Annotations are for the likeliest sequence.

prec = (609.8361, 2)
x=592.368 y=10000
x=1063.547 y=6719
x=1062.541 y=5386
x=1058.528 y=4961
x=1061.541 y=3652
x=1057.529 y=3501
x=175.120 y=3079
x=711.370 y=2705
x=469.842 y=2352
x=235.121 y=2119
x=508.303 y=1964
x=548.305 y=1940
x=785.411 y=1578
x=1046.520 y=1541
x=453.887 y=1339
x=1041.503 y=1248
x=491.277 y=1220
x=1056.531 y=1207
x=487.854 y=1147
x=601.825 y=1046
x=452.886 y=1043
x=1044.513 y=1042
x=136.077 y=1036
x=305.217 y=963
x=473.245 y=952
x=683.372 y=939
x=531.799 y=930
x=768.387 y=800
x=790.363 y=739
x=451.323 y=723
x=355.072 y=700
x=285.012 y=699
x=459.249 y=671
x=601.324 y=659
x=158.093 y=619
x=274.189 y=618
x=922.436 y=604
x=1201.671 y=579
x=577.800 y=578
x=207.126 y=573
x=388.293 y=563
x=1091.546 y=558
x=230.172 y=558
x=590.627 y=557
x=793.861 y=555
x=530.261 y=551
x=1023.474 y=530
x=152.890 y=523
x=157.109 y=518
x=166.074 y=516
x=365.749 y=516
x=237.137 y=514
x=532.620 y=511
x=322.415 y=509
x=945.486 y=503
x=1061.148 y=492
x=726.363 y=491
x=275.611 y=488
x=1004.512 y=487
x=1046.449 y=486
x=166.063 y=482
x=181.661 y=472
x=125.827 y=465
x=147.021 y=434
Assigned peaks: 175.120 = y1 +R; 274.189 = y2 +V; 508.303 = y4 +PH; 785.411 = y6 +NY; 548.305 = b2 +(+304.21)-EN; 711.370 = b3 +Y; 945.486 = b5 +PH; 473.245 = b5++; 157.109 = y1-H2O; 158.093 = y1-NH3; 491.277 = y4-NH3; 768.387 = y6-NH3; 683.372 = a3; 601.324 = prec-NH3++; 136.077 = imm Y; 305.217 = tag ion
Possible sequences:
- (+304.21)-ENYPHVR (confidence 95%)
Molecular formula: C48[13C]7H84N14[15N]2O15
Calculated mass: 1217.6478 Da
Mass error: +8.1 ppm
Protein's organism: Mus musculus
Order not shown by the fragments: P4-H5

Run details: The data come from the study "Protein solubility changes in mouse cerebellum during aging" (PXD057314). The sample is from Mus musculus. The sample: run type: fraction series; material: cerebellum; fraction: 42. The protein sample was treated with trypsin for digestion. Measured on Orbitrap Exploris 480 (HCD).